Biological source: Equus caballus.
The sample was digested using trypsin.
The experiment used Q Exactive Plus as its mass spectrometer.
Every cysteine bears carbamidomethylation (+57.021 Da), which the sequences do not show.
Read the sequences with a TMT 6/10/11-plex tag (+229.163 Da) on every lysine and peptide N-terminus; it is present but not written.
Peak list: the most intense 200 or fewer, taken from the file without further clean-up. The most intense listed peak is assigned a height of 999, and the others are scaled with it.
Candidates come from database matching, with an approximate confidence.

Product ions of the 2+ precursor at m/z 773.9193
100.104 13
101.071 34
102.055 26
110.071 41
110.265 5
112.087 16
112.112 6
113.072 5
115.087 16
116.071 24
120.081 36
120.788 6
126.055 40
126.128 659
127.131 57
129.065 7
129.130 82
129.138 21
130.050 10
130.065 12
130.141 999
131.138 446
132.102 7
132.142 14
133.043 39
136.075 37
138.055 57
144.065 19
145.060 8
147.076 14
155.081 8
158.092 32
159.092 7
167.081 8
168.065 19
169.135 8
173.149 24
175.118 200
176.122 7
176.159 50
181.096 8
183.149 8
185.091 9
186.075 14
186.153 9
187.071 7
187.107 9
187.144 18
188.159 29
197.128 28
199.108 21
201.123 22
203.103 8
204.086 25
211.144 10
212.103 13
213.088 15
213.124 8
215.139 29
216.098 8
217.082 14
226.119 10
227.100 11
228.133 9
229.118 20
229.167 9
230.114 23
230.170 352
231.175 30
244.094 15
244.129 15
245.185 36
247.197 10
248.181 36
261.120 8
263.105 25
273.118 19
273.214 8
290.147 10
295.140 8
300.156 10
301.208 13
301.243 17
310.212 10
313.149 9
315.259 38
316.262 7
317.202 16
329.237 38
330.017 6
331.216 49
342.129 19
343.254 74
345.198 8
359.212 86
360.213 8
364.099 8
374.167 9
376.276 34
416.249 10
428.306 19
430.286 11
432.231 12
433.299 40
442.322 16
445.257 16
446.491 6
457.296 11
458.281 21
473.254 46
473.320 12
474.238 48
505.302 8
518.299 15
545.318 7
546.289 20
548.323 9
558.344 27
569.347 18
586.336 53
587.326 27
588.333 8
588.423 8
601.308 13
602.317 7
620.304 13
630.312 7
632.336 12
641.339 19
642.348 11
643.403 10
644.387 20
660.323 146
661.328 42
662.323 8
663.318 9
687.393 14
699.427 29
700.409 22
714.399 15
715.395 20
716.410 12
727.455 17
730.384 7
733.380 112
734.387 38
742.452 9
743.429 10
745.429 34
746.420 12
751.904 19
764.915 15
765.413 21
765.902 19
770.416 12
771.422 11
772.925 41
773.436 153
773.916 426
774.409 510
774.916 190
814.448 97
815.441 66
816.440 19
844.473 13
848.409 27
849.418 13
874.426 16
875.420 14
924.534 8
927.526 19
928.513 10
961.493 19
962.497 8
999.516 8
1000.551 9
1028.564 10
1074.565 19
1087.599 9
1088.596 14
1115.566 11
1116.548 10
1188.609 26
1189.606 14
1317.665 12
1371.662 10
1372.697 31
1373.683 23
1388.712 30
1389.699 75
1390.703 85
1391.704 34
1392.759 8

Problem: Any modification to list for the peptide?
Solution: Negative.

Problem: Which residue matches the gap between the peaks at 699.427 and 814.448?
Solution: The gap comes to 115.021. The residue that fits is aspartate (D), residue mass 115.027.

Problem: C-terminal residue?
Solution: R, arginine.

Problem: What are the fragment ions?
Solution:
175.118 → y1+ +R
290.147 → y2+ +D
620.304 → y5+ +TQT
733.380 → y6+ +L
848.409 → y7+ +D
961.493 → y8+ +I
1074.565 → y9+ +I
1188.609 → y10+ +N
359.212 → b1+ +E
473.254 → b2+ +N
586.336 → b3+ +I
699.427 → b4+ +I
814.448 → b5+ +D
927.526 → b6+ +L
1028.564 → b7+ +T
1372.697 → b10+ +QTD
158.092 → y1-NH3+
273.118 → y2-NH3+
374.167 → y3-NH3+
331.216 → a1+
445.257 → a2+
558.344 → a3+
764.915 → parent-H2O++
765.413 → parent-NH3++
773.916 → parent++
101.071 → immonium Q
102.055 → immonium E
112.087 → immonium R-NH3
230.170 → intact tag
126.128 → reporter
127.131 → reporter
129.130 → reporter
129.138 → reporter
130.141 → reporter
131.138 → reporter
132.142 → reporter iso1
176.122 → y1+ iso1
231.175 → intact tag iso1
360.213 → b1+ iso1
734.387 → y6+ iso1
849.418 → y7+ iso1
962.497 → y8+ iso1
1189.606 → y10+ iso1

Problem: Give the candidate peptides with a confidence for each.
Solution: ENIIDLTQTDR
ID confidence: 0.99

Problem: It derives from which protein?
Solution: Lipocalin/cytosolic fatty-acid binding domain-containing protein (LOC100053601, A0A5F5PQP7), residues 213 to 223 (shared; other genes: 1).

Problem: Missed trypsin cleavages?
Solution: No site was missed.

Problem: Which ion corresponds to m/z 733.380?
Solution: That peak, m/z 733.380, is y6+: the last 6 residues (LTQTDR), charge 1+.